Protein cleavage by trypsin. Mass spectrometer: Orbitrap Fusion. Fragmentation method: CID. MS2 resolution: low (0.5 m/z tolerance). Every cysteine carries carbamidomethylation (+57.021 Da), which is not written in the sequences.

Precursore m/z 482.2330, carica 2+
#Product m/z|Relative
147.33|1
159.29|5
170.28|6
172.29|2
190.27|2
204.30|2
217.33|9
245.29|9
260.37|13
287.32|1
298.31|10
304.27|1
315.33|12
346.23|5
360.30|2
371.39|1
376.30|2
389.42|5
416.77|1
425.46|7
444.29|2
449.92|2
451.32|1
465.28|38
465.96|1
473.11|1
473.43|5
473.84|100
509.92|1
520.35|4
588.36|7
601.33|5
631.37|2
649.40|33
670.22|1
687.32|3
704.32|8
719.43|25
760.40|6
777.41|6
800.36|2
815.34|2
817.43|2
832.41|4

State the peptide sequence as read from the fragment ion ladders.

Precursor record: m/z 482.2330 | charge 2+ | neutral mass 962.451 Da.

y ladder from the C-terminus, baseline water + proton = 19.018:
y2 260.37: +241.35 = a mass that would fit K/Q + L/I
y4 520.35: +259.98 = a mass that would fit E + M, or F + L/I, or L/I + M(+15.99), or P + Y
y5 649.40: +129.05 = E
y6 777.41: +128.01 = K/Q
MH+ minus the last y ion: 186.05 = W

Beginning at a proton (1.007), read the b ions from the N-terminus:
b2 315.33: +314.32 = a mass that would fit K/Q + W
b3 444.29: +128.96 = E
b5 704.32: +260.03 = a mass that would fit E + M, or F + L/I, or L/I + M(+15.99), or P + Y
b6 817.43: +113.11 = L/I
From the last b ion to the whole peptide (MH+, less water): 128.02 = K/Q

These steps get as far as W(K/Q)E<gap 260.03>L(K/Q), leaving the gaps open. I and L are not distinguished.

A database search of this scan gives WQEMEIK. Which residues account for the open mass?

ME accounts for the 260.03 gap (calc. 260.083).
Peptide mass: 962.453 Da (calculated).

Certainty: very strong
Peaks accounted for: 260.37 -> y2, 298.31 -> b2-NH3, 315.33 -> b2, 444.29 -> b3, 473.43 -> parent-H2O^2+, 520.35 -> y4, 649.40 -> y5, 687.32 -> b5-NH3, 704.32 -> b5, 760.40 -> y6-NH3, 777.41 -> y6, 817.43 -> b6